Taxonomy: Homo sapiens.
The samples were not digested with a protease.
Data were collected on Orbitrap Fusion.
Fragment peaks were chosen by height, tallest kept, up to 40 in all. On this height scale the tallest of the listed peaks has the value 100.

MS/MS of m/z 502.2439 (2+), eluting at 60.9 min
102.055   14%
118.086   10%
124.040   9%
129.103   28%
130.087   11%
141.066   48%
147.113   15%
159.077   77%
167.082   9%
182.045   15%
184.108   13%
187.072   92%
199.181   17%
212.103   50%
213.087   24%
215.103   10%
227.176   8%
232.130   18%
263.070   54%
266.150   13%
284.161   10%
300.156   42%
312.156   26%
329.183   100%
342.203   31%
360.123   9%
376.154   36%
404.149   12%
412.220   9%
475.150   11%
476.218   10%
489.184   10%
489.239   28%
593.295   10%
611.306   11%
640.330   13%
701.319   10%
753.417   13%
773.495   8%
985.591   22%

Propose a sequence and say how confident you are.
1) GELLDM[Oxidation]PNV, very high, 99%

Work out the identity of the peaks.
y1+ at 118.086, y2+ at 232.130, y3+ at 329.183, y4+ at 476.218, b2+ at 187.072, b3+ at 300.156, y2-NH3+ at 215.103, y3-NH3+ at 312.156, y4-CH4SO+ at 412.220, y6-CH4SO+ at 640.330, y7-CH4SO+ at 753.417, b6-CH4SO+ at 611.306, a2+ at 159.077, internal PN-CO at 184.108, internal LL-CO at 199.181, internal PN at 212.103, internal LL at 227.176, internal DM[Oxidation] at 263.070, internal LLD at 342.203, internal DM[Oxidation]P at 360.123, internal LDM[Oxidation] at 376.154, internal LLDM[Oxidation] at 489.239, imm. E at 102.055

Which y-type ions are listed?
y1, y2, y3 and y4.

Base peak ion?
The ion at m/z 329.183 is y3+, corresponding to the last 3 residues (PNV), charge 1+.

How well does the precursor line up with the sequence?
Against the calculated m/z of 502.2419, the error is +4.0 ppm.

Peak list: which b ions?
b2 and b3.